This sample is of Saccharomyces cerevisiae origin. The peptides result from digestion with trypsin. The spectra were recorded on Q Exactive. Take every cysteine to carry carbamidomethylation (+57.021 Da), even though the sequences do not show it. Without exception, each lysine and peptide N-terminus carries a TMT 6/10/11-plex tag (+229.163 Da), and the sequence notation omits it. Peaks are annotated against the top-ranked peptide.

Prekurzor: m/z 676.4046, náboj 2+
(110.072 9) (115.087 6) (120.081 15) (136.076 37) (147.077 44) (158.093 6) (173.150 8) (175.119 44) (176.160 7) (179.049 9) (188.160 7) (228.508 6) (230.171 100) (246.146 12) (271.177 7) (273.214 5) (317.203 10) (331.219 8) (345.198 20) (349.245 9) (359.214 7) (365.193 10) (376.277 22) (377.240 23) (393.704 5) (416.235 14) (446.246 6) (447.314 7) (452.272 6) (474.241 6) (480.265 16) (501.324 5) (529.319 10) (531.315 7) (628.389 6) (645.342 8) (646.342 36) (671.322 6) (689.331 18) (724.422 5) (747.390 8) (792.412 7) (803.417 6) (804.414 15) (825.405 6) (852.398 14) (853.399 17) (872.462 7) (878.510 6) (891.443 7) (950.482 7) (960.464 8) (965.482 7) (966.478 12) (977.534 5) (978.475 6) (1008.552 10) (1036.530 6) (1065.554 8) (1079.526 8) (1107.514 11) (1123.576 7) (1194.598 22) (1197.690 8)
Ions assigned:
- 376.277: y1
- 447.314: y2
- 359.214: b1
- 416.235: b2
- 645.342: b4
- 792.412: b5
- 331.219: a1
- 120.081: imm F
- 230.171: intact tag
Sequences that fit:
#1 EGTQFLAK	probable, 90%
Modified residues: only the fixed ones; Calculated mass: 1350.7913 Da; Error: +2.5 ppm; Cleavages seen: 6 of 7; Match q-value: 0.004; Species: Saccharomyces cerevisiae; Order not shown by the fragments: T3-Q4